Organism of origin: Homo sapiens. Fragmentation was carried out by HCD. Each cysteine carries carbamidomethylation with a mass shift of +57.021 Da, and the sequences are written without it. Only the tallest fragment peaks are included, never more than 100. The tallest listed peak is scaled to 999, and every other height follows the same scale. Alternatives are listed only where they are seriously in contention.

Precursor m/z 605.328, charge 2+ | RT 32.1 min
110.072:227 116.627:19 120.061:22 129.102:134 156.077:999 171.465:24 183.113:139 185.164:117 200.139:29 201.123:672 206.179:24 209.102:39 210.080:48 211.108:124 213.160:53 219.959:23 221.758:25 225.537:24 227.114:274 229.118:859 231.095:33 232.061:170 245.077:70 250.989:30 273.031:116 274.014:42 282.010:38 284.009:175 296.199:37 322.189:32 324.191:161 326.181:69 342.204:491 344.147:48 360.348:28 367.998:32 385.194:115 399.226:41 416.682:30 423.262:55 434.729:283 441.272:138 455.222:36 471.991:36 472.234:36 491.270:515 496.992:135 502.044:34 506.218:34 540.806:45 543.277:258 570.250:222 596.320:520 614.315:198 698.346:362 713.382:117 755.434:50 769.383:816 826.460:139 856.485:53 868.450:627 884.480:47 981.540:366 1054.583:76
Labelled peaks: 156.077 = y1 +H; 227.114 = y2 +A; 326.181 = y3 +V; 455.222 = y4 +E; 570.250 = y5 +D; 698.346 = y6 +K; 769.383 = y7 +A; 385.194 = y7^2; 868.450 = y8 +V; 434.729 = y8^2; 981.540 = y9 +I; 491.270 = y9^2; 540.806 = y10^2 +V; 229.118 = b2 +EV; 342.204 = b3 +I; 441.272 = b4 +V; 755.434 = b7 +AKD; 884.480 = b8 +E; 1054.583 = b10 +VA; 209.102 = y2-H2O; 211.108 = b2-H2O; 324.191 = b3-H2O; 423.262 = b4-H2O; 201.123 = a2; 596.320 = precursor-H2O^2; 185.164 = VI-CO internal; 200.139 = AK internal; 213.160 = VI internal; 245.077 = DE internal; 344.147 = DEV internal; 110.072 = immonium H
Ranking:
1. EVIVAKDEVAH	near certain, 99%
Monoisotopic mass: 1208.6401 Da; Cleavages seen: 10 of 10; Protein match: RAC-alpha serine/threonine-protein kinase (AKT1, P31749); Location: 184-194; Protein's organism: Homo sapiens; Residues the ladder does not order: none